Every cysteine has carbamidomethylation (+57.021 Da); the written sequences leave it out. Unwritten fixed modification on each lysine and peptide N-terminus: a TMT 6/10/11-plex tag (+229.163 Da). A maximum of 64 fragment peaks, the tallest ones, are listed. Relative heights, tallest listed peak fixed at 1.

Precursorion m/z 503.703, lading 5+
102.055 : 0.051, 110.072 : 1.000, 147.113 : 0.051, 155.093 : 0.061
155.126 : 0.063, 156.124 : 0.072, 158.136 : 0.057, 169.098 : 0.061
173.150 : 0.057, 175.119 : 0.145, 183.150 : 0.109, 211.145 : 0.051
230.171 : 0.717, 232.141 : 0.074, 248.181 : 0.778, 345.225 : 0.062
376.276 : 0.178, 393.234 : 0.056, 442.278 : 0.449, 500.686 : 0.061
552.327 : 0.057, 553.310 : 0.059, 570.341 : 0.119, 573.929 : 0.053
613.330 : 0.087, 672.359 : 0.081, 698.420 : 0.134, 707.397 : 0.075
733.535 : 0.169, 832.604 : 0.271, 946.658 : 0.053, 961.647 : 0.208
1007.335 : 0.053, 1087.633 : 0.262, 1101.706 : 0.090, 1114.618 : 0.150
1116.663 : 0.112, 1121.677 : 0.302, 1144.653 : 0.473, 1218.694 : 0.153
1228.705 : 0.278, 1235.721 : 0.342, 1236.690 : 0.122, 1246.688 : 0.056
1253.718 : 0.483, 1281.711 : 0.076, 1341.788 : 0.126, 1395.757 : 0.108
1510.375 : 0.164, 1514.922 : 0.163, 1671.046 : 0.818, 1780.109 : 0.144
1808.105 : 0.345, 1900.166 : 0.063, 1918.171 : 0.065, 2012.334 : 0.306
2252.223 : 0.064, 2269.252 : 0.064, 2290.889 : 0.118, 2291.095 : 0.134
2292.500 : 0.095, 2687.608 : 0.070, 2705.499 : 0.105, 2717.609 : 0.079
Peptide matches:
1. TQATLKPKDHHQPLGR | 99%
Modifications: only the fixed ones
Calculated monoisotopic mass: 2513.4799 Da
Source protein: 28S rRNA (cytosine(4447)-C(5))-methyltransferase (NOP2, P46087)
Observed mass: 2513.479 Da
Residues whose order the peaks leave open: T1-K6, P7-D9
Peaks accounted for:
- 110.072: imm(H)
- 175.119: y1
- 230.171: cleaved tag
- 232.141: y2
- 345.225: y3
- 442.278: y4
- 553.310: y5-NH3
- 570.341: y5
- 707.397: y6
- 1101.706: b6
- 1671.046: b9
- 1780.109: a10
- 1808.105: b10

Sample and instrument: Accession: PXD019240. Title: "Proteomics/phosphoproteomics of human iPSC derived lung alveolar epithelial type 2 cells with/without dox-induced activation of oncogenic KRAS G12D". Sample species: Homo sapiens. Cleaved with trypsin. The instrument used was Q Exactive HF-X. Multiply charged fragments may be listed at their singly charged m/z, since the data were charge-deconvoluted.